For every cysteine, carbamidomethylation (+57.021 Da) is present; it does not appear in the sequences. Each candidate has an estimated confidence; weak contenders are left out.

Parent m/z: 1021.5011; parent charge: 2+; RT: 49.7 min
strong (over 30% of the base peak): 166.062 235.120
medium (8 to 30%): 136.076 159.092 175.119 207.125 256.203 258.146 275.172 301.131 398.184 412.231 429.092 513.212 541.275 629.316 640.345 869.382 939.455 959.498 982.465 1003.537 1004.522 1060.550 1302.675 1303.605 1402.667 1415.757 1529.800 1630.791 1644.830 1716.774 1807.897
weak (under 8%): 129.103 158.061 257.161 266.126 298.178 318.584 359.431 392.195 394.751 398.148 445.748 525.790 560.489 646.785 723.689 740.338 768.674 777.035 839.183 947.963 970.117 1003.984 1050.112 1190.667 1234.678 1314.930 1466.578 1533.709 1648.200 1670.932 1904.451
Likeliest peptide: PHYDGGLEITGYVVEHQK
Match confidence: 0.99
Modifications: none
Matched intensity: 61%
Bonds covered: 13 of 17
From protein: Titin (TTN, Q8WZ42)
Species: Homo sapiens
Fragment matches: 275.172 is y2; 412.231 is y3; 541.275 is y4; 640.345 is y5; 959.498 is y8; 1060.550 is y9; 1302.675 is y11; 1415.757 is y12; 1529.800 is y14; 1644.830 is y15; 1807.897 is y16; 235.120 is b2; 398.184 is b3; 513.212 is b4; 740.338 is b7; 869.382 is b8; 982.465 is b9; 1303.605 is b12; 1402.667 is b13; 1630.791 is b15; 129.103 is y1-H2O; 257.161 is y2-H2O; 258.146 is y2-NH3; 939.455 is b17-H2O++; 207.125 is a2; 266.126 is internal HQ; 301.131 is internal HY; 136.076 is Y immonium

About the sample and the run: The origin of the sample is Homo sapiens. Sample conditions: clinical group: histologically normal; time: adult; material: heart; extract: basic reversed-phase peptide fractionation; method: basic reversed-phase fractionation, LTQ Orbitrap Elite; fraction: 09. Enzyme used for proteolysis: trypsin. Fragmentation type: HCD.